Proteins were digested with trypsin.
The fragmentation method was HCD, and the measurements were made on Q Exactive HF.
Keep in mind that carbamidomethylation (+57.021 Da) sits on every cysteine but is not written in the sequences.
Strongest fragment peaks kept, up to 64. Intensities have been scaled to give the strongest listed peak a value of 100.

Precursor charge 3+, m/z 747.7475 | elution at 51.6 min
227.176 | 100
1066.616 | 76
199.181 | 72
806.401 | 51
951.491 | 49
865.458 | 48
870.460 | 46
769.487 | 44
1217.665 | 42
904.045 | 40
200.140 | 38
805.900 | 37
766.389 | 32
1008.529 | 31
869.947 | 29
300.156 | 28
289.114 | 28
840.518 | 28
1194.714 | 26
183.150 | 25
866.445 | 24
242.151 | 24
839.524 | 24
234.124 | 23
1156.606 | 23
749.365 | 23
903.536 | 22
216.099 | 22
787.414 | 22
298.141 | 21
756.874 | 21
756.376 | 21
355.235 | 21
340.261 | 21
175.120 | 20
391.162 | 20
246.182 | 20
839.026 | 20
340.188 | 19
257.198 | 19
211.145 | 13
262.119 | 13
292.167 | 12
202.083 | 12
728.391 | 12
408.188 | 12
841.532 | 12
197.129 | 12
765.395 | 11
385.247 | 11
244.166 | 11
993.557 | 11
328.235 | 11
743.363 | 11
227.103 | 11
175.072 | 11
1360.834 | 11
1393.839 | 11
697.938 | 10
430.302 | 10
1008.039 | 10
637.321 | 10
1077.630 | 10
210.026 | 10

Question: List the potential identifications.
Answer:
  SSNFEGLIAKKPEAPIEIAVK, 90%

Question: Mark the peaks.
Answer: b2 (175.072), y2 (246.182), b3 (289.114), internal PEA (298.141), internal EGL (300.156), internal AKK (328.235), internal PIE (340.188), internal GLIA (355.235), y7 2+ (385.247), internal NFE (391.162), y4 (430.302), internal PEAPIE (637.321), b14-NH3 2+ (728.391), y7 (769.487), y16 2+ (839.026), y16 2+ 13C (839.524), y8 (840.518), y17 2+ (903.536), y17 2+ 13C (904.045), y10 (1066.616), y20 2+ (1077.630), y11 (1194.714), y13 (1393.839)

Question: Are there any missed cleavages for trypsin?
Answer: Missed after K10; count 1.